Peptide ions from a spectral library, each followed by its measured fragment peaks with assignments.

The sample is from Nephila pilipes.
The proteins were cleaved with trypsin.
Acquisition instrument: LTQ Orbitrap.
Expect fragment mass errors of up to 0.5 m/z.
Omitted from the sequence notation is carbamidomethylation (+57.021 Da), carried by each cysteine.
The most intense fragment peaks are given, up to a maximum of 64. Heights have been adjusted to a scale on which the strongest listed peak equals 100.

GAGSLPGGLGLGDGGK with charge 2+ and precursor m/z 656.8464
223.3/1;
261.3/1;
266.0/2;
310.8/1;
323.1/3;
340.1/4;
350.5/1;
351.3/5;
358.2/4;
368.1/20 (b5-H2O);
386.1/14 (b5);
417.3/2;
433.4/1;
464.4/6 (y11++);
499.5/1;
520.8/7 (y12++);
579.3/1;
585.9/3;
592.6/1;
603.3/6 (y7);
611.9/2;
638.3/1;
639.2/2;
642.7/1;
644.6/2;
692.3/1;
699.8/4;
710.4/2 (b9);
712.7/1;
716.3/3 (y8);
739.5/2;
741.2/1;
768.3/1;
773.6/2 (y9);
776.7/4;
830.7/1;
840.9/2;
880.5/1;
909.8/1;
927.4/100 (y11);
928.5/12 (y11 M+1);
1040.5/3 (y12);
1052.2/3;
1109.4/1;
1184.6/2;
1294.2/11
Probability correct: 0.99

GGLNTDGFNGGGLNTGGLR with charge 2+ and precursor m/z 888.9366
402.3/8 (y4);
503.3/15 (y5);
540.4/18 (b6-H2O);
558.2/7 (b6);
599.6/5;
617.6/26;
716.5/5;
724.5/5;
727.2/6;
730.5/8 (y7);
744.4/34 (b8-H2O);
750.5/10;
762.4/4 (b8);
766.6/6;
767.3/7;
775.5/8 (y16++);
781.0/5;
787.4/18 (y8);
804.5/18;
810.1/12;
823.1/11 (y17-H2O++);
827.5/6 (y9-NH3);
844.5/18 (y9);
853.9/5;
856.7/6;
858.3/26;
862.3/12;
863.0/11;
865.3/10;
867.1/9;
870.7/29;
871.5/100;
876.4/9 (b9);
879.9/10 (precursor-H2O++);
901.6/37 (y10);
903.7/7;
949.4/30;
955.5/7;
972.4/10 (b11-H2O);
983.2/5;
997.7/7;
1015.5/33 (y11);
1112.5/11;
1129.4/5;
1142.4/21;
1160.4/6 (b13);
1162.6/6 (y12);
1187.8/8;
1201.7/6 (y13-H2O);
1217.5/5;
1218.9/5;
1219.6/39 (y13);
1226.5/5;
1240.0/6;
1274.3/7;
1334.5/19;
1358.4/7;
1375.1/5;
1386.5/10;
1417.8/7 (y15-H2O);
1432.6/6 (b16);
1435.5/8;
1584.6/11;
1602.6/7
Probability correct: 0.99

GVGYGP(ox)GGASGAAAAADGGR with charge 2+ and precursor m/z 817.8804
289.2/29 (y3);
349.0/5 (a4);
404.2/43 (y4);
405.4/4 (y4 M+1);
406.3/7 (a5);
434.3/5 (b5);
475.3/22 (y5);
519.4/3 (a6);
546.4/41 (y6);
576.7/3;
586.2/8 (b7-H2O);
592.5/7;
593.2/3;
617.4/18 (y7);
621.1/4;
629.9/51 (y16++);
630.9/5;
643.4/6 (b8-H2O);
645.2/7;
661.4/4 (b8);
688.3/17 (y8);
702.3/8 (y17-H2O++);
714.4/33 (b9-H2O);
726.2/4;
731.1/4;
732.3/11 (b9);
740.0/100 (y18++);
741.0/3;
759.4/10 (y9);
761.4/6;
763.6/4;
773.0/7;
798.5/5;
800.1/40;
803.5/2;
809.0/35 (precursor-H2O++);
858.7/3;
903.4/33 (y11);
904.5/7 (y11 M+1);
929.5/19 (b12-H2O);
930.4/3 (b12-H2O M+1);
974.4/14 (y12);
1000.2/8 (b13-H2O);
1018.1/13 (b13);
1031.3/7;
1031.9/3;
1032.7/3;
1071.4/19 (b14-H2O or y14-NH3);
1075.4/5;
1088.9/3;
1089.7/6 (b14);
1090.3/5;
1125.2/3;
1142.5/12 (b15-H2O);
1160.4/16 (b15);
1201.5/76 (y15);
1213.5/21 (b16-H2O);
1231.3/41 (b16);
1258.5/32 (y16);
1259.8/16;
1328.4/3 (b17-H2O);
1346.3/36 (b17);
1403.3/3;
1421.6/25 (y17)
Probability correct: 0.90

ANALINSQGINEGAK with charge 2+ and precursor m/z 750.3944
257.0/7;
275.2/5 (y3);
325.3/6;
342.2/6 (a4);
352.5/3;
353.3/5 (b4-NH3);
370.1/14 (b4);
404.2/4 (y4);
438.1/4;
455.4/4;
466.2/12 (b5-NH3);
483.2/19 (b5);
518.3/37 (y5);
563.3/3;
580.3/8 (b6-NH3);
597.3/8 (b6);
613.7/3;
622.5/8 (y12++);
629.9/3;
630.8/9;
631.6/4;
649.5/3;
657.9/6 (y13++);
666.5/2;
667.3/6 (b7-NH3);
684.3/5 (b7);
688.3/44 (y7);
709.4/3;
710.2/3;
724.1/5;
732.3/13;
733.1/28;
741.5/16 (precursor-H2O++);
778.1/4;
790.5/8;
794.3/4 (b8-H2O);
795.4/10 (b8-NH3);
798.5/5;
812.4/12 (b8);
816.4/17 (y8);
852.4/4 (b9-NH3);
886.4/3 (y9-NH3);
903.5/25 (y9);
948.1/5;
964.4/5 (b10-H2O);
965.3/11 (b10-NH3);
982.4/17 (b10);
983.6/3;
999.3/6 (y10-H2O);
1000.4/15 (y10-NH3);
1017.4/100 (y10);
1078.5/4 (b11-H2O);
1082.5/3;
1096.4/5 (b11);
1112.5/5 (y11-H2O);
1113.5/11 (y11-NH3);
1130.4/43 (y11);
1190.5/3;
1208.5/6 (b12-NH3);
1225.3/11 (b12);
1243.4/7 (y12);
1324.5/2;
1335.5/7 (b14-H2O);
1353.3/7
Probability correct: 0.99